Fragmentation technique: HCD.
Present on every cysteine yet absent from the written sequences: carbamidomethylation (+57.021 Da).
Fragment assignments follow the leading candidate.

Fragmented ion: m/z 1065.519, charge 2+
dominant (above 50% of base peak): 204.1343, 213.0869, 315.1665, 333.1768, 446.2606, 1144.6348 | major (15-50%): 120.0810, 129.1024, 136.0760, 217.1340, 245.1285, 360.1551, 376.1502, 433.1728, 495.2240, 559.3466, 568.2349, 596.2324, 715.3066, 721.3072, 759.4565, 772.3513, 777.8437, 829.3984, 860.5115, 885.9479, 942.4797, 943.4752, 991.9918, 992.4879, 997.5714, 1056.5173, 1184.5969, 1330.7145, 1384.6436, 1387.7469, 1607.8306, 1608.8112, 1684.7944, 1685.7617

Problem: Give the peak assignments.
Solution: 204.13 y2 | 333.18 y3 | 446.26 y4 | 559.35 y5 | 759.46 y7 | 860.51 y8 | 997.57 y9 | 1144.63 y10 | 1330.71 y11 | 1387.75 y12 | 1607.83 y14 | 885.95 y15++ | 943.48 y16++ | 991.99 y17++ | 245.13 b2 | 360.16 b3 | 1684.79 b14 | 129.10 y1-H2O | 315.17 y3-H2O | 217.13 a2 | 1056.52 precursor-H2O++ | 213.09 internal PD | 376.15 internal PDY | 433.17 internal PDYG | 596.23 internal PDYGY | 120.08 immonium F | 136.08 immonium Y | 992.49 y17++ 13C

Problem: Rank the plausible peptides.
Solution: FPDYGYGWFHTSLILEGK
Confidence: confident

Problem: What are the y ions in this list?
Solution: y2, y3, y4, y5, y7, y8, y9, y10, y11, y12, y14, y15, y16 and y17.

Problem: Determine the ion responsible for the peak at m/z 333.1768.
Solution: m/z 333.1768 is assigned as y3, that is, the last 3 residues (EGK), charge 1+.

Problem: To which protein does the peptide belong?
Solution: D-amino-acid oxidase (DAO, P14920), residues 125 to 142.

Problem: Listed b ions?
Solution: b2, b3 and b14.